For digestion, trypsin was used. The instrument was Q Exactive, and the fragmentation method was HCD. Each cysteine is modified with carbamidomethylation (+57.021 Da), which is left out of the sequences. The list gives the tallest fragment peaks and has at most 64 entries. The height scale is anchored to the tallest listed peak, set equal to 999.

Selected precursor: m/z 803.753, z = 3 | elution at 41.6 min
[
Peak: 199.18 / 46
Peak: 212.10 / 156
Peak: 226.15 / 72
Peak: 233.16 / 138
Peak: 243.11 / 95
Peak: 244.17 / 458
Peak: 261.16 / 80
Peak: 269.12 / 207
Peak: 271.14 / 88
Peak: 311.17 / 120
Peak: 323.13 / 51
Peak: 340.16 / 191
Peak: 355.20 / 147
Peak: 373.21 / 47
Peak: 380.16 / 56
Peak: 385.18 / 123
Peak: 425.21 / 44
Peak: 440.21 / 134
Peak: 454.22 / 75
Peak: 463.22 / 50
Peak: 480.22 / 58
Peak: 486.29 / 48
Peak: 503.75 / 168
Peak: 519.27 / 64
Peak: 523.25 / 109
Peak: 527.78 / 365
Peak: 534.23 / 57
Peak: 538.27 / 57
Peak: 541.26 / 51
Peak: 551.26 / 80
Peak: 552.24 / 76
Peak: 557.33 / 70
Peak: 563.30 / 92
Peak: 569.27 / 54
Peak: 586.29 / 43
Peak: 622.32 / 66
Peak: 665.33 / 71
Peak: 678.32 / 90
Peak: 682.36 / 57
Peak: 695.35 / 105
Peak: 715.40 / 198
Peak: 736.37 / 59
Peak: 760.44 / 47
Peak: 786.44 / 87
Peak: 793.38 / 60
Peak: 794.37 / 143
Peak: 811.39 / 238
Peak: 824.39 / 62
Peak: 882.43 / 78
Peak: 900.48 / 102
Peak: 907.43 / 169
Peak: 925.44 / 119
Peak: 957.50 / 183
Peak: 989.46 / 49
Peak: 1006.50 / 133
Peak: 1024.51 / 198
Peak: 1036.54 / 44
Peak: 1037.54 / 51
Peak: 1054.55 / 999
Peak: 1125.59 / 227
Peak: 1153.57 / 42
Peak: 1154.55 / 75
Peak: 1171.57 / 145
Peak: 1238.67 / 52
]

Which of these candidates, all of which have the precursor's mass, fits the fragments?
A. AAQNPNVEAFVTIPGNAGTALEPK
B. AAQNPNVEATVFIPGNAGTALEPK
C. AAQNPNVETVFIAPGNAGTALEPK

C, AAQNPNVETVFIAPGNAGTALEPK.

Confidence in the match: 0.99
Interpreted peaks: int NP (212.10), y2-H2O (226.15), int FI-CO (233.16), int QN (243.11), y2 (244.17), int FI (261.16), int PGN (269.12), b3 (271.14), int PNV (311.17), int QNP (340.16), y3-H2O (355.20), y3 (373.21), b4 (385.18), int NPNV (425.21), int PNVE (440.21), y4 (486.29), y11-NH3^2 (519.27), y11^2 (527.78), int PNVET (541.26), y5 (557.33), y12^2 (563.30), b7-NH3 (678.32), b7 (695.35), y7 (715.40), y8 (786.44), b8 (824.39), y9 (900.48), b9-H2O (907.43), b9 (925.44), y10 (957.50), b10-H2O (1006.50), b10 (1024.51), y11-H2O (1036.54), y11-NH3 (1037.54), y11 (1054.55), y12 (1125.59), b11-H2O (1153.57), b11-NH3 (1154.55), b11 (1171.57), y13 (1238.67)